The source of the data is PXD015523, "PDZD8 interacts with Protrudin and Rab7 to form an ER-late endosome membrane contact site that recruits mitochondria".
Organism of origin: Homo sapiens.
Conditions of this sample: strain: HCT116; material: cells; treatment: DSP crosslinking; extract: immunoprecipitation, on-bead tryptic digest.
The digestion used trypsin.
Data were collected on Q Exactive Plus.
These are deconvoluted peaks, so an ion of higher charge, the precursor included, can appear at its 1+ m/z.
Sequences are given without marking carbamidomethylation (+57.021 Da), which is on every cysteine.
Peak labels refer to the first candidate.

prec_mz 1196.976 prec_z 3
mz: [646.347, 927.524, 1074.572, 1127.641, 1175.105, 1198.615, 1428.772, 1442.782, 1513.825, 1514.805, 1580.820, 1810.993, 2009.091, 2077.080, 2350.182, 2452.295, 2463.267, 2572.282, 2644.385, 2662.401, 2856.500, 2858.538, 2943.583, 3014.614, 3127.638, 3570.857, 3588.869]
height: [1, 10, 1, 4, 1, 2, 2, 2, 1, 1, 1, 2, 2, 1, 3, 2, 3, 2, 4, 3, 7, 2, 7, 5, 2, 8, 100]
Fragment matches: 927.524 = y8, 1127.641 = y10 +SL, 1442.782 = y13 +SDI, 1513.825 = y14 +A, 1810.993 = y17 +PSI, 2009.091 = y19 +PT, 2452.295 = y23, 2856.500 = y27, 1428.772 = y27(2+), 3014.614 = y29 +AS, 3127.638 = y30 +L, 646.347 = b7, 1580.820 = b16, 1175.105 = b24(2+), 2662.401 = b27 +ISL, 2943.583 = b30 +PIA, 2644.385 = b27-H2O
Proposed peptide: SSSSLLASPGHISVKEPTPSIASDISLPIATQELR
Confidence: 90%
Not ruled out: none
Modifications: none | Chemical formula: C156H262N42O54 | Calculated monoisotopic mass: 3587.9047 Da | Bond coverage: 13 of 34 | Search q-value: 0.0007 | Protein: Extended synaptotagmin-2 (ESYT2, A0FGR8) | Precursor neutral mass: 3587.906 Da | Order not shown by the fragments: S1-L5, P9-I12, S13-E16, P17-T18, P19-I21, S23-D24, S26-L27, P28-A30, T31-R35